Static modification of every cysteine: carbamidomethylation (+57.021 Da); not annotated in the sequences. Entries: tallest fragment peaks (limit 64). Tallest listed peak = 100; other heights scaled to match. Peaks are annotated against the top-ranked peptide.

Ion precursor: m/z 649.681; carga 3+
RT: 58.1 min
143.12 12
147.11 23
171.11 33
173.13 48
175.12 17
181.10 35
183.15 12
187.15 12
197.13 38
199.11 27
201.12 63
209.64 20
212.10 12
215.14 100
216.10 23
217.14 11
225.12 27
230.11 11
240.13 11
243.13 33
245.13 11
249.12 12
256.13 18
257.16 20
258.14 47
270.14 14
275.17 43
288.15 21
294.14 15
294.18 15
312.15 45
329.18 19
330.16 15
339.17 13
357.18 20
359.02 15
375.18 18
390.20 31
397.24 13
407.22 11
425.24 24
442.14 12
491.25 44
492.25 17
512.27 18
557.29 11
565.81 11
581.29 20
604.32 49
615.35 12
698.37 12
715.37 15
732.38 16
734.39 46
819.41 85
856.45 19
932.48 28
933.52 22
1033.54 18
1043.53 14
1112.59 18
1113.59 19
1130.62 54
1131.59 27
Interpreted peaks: 215.14 (a2), 819.41 (y7), 201.12 (LS internal), 1130.62 (y10), 604.32 (y5), 173.13 (LS-28 internal), 258.14 (y2-17), 312.15 (b3-18), 491.25 (y4), 275.17 (y2), 181.10 (TP-18 internal), 243.13 (b2), 171.11 (TP-28 internal), 390.20 (y3), 199.11 (TP internal), 225.12 (b2-18), 425.24 (b4-18), 216.10 (SQ internal), 147.11 (y1), 288.15 (SLS internal), 257.16 (y2-18), 1113.59 (y10-17), 329.18 (LSQ internal), 1112.59 (y10-18), 512.27 (b5-18), 1033.54 (y9), 375.18 (SLSS internal), 732.38 (y6), 715.37 (y6-17), 330.16 (b3), 270.14 (SLS-18 internal), 698.37 (b7-18), 565.81 (y10^2), 557.29 (y10-17^2)
Ranked matches: {"ELSLSSVTPTLSQLTDQK": 0.99}
Modified residues: none
Elemental formula: C83H143N21O32
Backbone bonds with an ion: 11 of 17
Protein match: Protein SPATA31F1 (SPATA31F1, Q6ZU69)
Position in protein: 162-179
Observed mass: 1946.021 Da
Order not fixed by the main ion series: E1-L2, L4-T8, T10-L11

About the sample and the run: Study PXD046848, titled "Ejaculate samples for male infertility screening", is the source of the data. The specimen is from Homo sapiens. Sample conditions: material: spermatozoa; clinical group: healthy normozoospermic fertile. Protein digestion was performed with trypsin. The spectra were recorded on Q Exactive HF.